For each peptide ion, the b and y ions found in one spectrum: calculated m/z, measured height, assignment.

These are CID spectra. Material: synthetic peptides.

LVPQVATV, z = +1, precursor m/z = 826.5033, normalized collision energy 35
438.27,200 (b4)|537.34,800 (b5)|608.38,1500 (b6)|614.35,10000 (y6)|709.42,1899 (b7)

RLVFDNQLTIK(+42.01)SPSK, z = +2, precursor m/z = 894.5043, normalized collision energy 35
270.19,200 (b2)|331.20,3799 (y3)|369.26,300 (b3)|401.74,100 (y7++)|418.23,3301 (y4)|437.23,200 (b7++)|458.28,100 (y8++)|516.33,900 (b4)|522.31,100 (y9++)|544.30,400 (b9++)
579.33,500 (y10++)|588.34,3601 (y5)|600.84,200 (b10++)|631.36,10000 (b5)|636.84,9702 (y11++)|685.89,200 (b11++)|701.42,1899 (y6)|710.38,300 (y12++)|729.41,500 (b12++)|745.40,1000 (b6)
759.91,300 (y13++)|777.94,700 (b13++)|802.47,2500 (y7)|816.45,100 (y14++)|821.45,1200 (b14++)|873.46,2500 (b7)|915.55,500 (y8)|986.54,2800 (b8)|1043.61,700 (y9)|1087.59,2900 (b9)
1157.65,8301 (y10)|1200.67,5098 (b10)|1272.68,1000 (y11)|1370.78,8198 (b11)|1419.75,700 (y12)|1457.81,7300 (b12)|1518.82,300 (y13)|1631.90,200 (y14)|1641.90,500 (b14)

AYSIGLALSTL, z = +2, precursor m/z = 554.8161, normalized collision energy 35
233.15,200 (y2)|320.18,700 (y3)|322.14,400 (b3)|433.27,2500 (y4)|435.22,400 (b4)|492.25,200 (b5)|504.30,10000 (y5)|605.33,8901 (b6)|617.39,100 (y6)|674.41,900 (y7)
676.37,2200 (b7)|787.49,200 (y8)|789.45,1100 (b8)|876.48,300 (b9)|977.53,500 (b10)

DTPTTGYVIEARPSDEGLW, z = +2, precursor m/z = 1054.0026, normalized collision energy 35
415.18,200 (b4)|504.25,200 (y4)|573.25,100 (b6)|619.27,400 (y5)|736.31,500 (b7)|796.39,200 (y14++)|802.38,300 (b15++)|803.36,7100 (y7)|835.38,1600 (b8)|866.90,200 (b16++)
895.42,900 (b17++)|945.97,10000 (y17++)|948.47,2100 (b9)|951.96,5601 (b18++)|959.46,3201 (y8)|996.49,1000 (y18++)|1030.50,2700 (y9)|1077.51,900 (b10)|1148.55,1801 (b11)|1159.54,4299 (y10)
1272.62,3401 (y11)|1304.65,7798 (b12)|1371.69,1899 (y12)|1401.70,100 (b13)|1488.73,300 (b14)|1534.75,500 (y13)|1591.78,900 (y14)|1603.76,300 (b15)|1692.82,300 (y15)|1732.80,400 (b16)
1789.82,200 (b17)|1902.91,100 (b18)

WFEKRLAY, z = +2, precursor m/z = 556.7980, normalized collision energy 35
182.08,2222 (y1)|253.12,1111 (y2)|334.15,2222 (b2)|366.20,1666 (y3)|390.22,555 (y6++)|430.74,555 (b6++)|463.20,3333 (b3)|466.26,10000 (b7++)|522.30,2222 (y4)|650.40,4443 (y5)
747.39,1666 (b5)|779.44,8335 (y6)|860.48,555 (b6)|926.51,1666 (y7)|931.51,2222 (b7)

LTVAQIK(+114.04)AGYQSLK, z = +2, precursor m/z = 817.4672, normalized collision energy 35
260.20,200 (y2)|314.21,400 (b3)|347.23,1600 (y3)|385.24,600 (b4)|470.28,100 (b8++)|475.29,1300 (y4)|498.80,300 (b9++)|504.78,200 (y8++)|513.30,1300 (b5)|561.32,800 (y9++)
580.33,300 (b10++)|625.35,800 (y10++)|626.39,2800 (b6)|638.35,2200 (y5)|644.36,400 (b11++)|660.87,3999 (y11++)|687.87,200 (b12++)|695.37,6899 (y6)|710.40,3401 (y12++)|744.41,300 (b13++)
760.93,10000 (y13++)|766.41,9102 (y7)|868.53,2600 (b7)|939.56,2300 (b8)|996.58,600 (b9)|1008.55,8599 (y8)|1121.63,4500 (y9)|1159.65,1100 (b10)|1249.69,2500 (y10)|1287.71,1400 (b11)
1320.73,1100 (y11)|1374.74,400 (b12)|1419.80,200 (y12)|1487.82,1000 (b13)

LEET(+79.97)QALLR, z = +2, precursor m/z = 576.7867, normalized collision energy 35
175.12,2100 (y1)|243.13,8701 (b2)|288.20,5298 (y2)|372.18,1600 (b3)|391.20,200 (y6++)|401.29,5400 (y3)|455.72,4700 (y7++)|472.32,7100 (y4)|520.24,10000 (y8++)|553.19,1100 (b4)
600.38,2700 (y5)|681.25,1300 (b5)|752.29,1300 (b6)|781.40,7100 (y6)|865.37,1500 (b7)|910.44,9399 (y7)|978.45,1500 (b8)|1039.48,300 (y8)

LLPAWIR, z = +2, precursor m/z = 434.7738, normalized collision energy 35
227.18,2500 (b2)|321.69,10000 (y5++)|474.28,200 (y3)|642.37,6602 (y5)

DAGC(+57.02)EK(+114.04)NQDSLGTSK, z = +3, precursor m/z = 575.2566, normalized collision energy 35
187.07,900 (b2)|234.14,200 (y2)|244.09,300 (b3)|335.19,300 (y3)|388.16,500 (b6++)|392.21,2300 (y4)|404.12,600 (b4)|418.21,900 (y8++)|445.18,1200 (b7++)|475.23,1500 (y9++)
505.30,1500 (y5)|509.21,2600 (b8++)|533.17,900 (b5)|566.72,1300 (b9++)|592.33,3101 (y6)|596.30,1600 (y10++)|610.24,500 (b10++)|660.82,2500 (y11++)|666.78,700 (b11++)|707.36,4099 (y7)
740.84,2000 (y12++)|745.81,200 (b13++)|769.35,10000 (y13++)|775.30,1801 (b6)|789.33,400 (b14++)|804.87,200 (y14++)|835.42,900 (y8)|889.35,700 (b7)|949.46,300 (y9)

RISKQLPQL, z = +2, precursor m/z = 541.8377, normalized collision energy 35
243.16,800 (b4++)|260.16,400 (y2)|270.19,400 (b2)|357.22,5298 (b3)|412.26,800 (b7++)|463.79,600 (y8++)|470.30,1200 (y4)|476.29,10000 (b8++)|485.32,6499 (b4)|598.36,200 (y5)
613.38,1400 (b5)|726.45,8799 (y6)|813.48,200 (y7)|823.51,600 (b7)|951.57,300 (b8)